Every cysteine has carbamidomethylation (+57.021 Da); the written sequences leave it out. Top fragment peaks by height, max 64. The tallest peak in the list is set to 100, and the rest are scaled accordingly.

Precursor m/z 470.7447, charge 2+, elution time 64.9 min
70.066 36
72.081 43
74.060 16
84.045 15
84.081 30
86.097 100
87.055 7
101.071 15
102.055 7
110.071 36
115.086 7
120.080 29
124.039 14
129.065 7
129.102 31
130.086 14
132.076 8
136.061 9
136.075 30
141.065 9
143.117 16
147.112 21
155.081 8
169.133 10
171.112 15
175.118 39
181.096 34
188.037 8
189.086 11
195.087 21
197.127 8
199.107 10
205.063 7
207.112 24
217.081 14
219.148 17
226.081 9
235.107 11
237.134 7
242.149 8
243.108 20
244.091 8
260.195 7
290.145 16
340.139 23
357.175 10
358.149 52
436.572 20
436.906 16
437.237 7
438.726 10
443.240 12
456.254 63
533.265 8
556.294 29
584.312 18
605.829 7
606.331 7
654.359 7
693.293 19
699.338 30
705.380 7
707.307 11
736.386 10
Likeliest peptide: AGIDQPPSR
Probability correct: 0.98
Could also be: none in contention
Modified residues: none
Formula: C39H65N13O14
Explained intensity: 29%
Backbone bonds with an ion: 5 of 8
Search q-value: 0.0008
Residues whose order the peaks leave open: A1-G2, P6-S8
Ion assignments: {"70.066": "immonium P", "84.045": "immonium Q-NH3", "86.097": "immonium L/I", "101.071": "a2", "129.065": "b2", "175.118": "y1", "242.149": "b3", "357.175": "b4", "456.254": "y4", "584.312": "y5", "699.338": "y6"}

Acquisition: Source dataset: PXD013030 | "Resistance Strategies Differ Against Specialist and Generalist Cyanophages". Recorded for this sample: organism: Synechococcus; treatment: cyanophage infection. Enzyme used for proteolysis: trypsin. Acquired on Q Exactive with HCD.